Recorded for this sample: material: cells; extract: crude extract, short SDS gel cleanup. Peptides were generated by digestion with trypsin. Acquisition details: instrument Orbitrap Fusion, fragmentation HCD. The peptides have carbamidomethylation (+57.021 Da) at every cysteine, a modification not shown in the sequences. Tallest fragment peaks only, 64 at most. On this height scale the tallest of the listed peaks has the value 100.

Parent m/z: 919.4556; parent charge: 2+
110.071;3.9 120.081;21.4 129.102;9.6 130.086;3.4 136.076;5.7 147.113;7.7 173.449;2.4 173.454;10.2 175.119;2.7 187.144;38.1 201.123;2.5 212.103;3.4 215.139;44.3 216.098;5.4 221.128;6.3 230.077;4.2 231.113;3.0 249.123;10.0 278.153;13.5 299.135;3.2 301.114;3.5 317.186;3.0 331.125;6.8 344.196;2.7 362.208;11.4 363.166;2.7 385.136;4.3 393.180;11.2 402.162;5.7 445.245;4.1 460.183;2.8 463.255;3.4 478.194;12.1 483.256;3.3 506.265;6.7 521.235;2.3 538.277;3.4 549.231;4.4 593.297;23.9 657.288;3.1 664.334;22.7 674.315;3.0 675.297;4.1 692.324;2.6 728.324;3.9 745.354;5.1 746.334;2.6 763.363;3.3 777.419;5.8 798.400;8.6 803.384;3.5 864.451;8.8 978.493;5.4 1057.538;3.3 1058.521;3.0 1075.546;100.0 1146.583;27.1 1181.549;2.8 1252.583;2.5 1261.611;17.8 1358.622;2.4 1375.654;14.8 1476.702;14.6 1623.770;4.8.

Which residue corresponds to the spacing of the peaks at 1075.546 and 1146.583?
They sit 71.037 apart, and that matches alanine (A) (residue mass 71.037).

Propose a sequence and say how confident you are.
TLFTNDAPNSLASLDMK
Certainty: high, 99%
Next best: none found

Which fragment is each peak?
  120.081 F immonium
  129.102 y1-H2O
  130.086 y1-NH3
  147.113 y1
  187.144 a2
  201.123 internal-SL
  212.103 internal-PN
  215.139 b2
  216.098 internal-TN
  221.128 internal-FT-CO
  230.077 internal-ND
  231.113 internal-FT-H2O
  249.123 internal-FT
  278.153 y2
  299.135 internal-PNS
  301.114 internal-NDA
  331.125 internal-TND
  344.196 b3-H2O
  362.208 b3
  363.166 internal-FTN
  393.180 y3
  402.162 internal-TNDA
  445.245 b4-H2O
  463.255 b4
  478.194 internal-FTND
  483.256 internal-PNSLA
  506.265 y4
  538.277 y10++
  593.297 y5
  664.334 y6
  674.315 b6-H2O
  675.297 b6-NH3
  692.324 b6
  745.354 b7-H2O
  746.334 b7-NH3
  763.363 b7
  777.419 y7
  803.384 y15-H2O++
  864.451 y8
  978.493 y9
  1057.538 y10-H2O
  1058.521 y10-NH3
  1075.546 y10
  1146.583 y11
  1261.611 y12
  1358.622 y13-NH3
  1375.654 y13
  1476.702 y14
  1623.770 y15

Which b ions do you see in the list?
b2, b3, b4, b6 and b7.

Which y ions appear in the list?
y1, y2, y3, y4, y5, y6, y7, y8, y9, y10, y11, y12, y13, y14 and y15.

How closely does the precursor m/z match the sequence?
Calculated m/z: 919.4537; error: +2.1 ppm.

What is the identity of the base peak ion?
The m/z 1075.546 peak is y10, meaning the last 10 residues (PNSLASLDMK), charge 1+.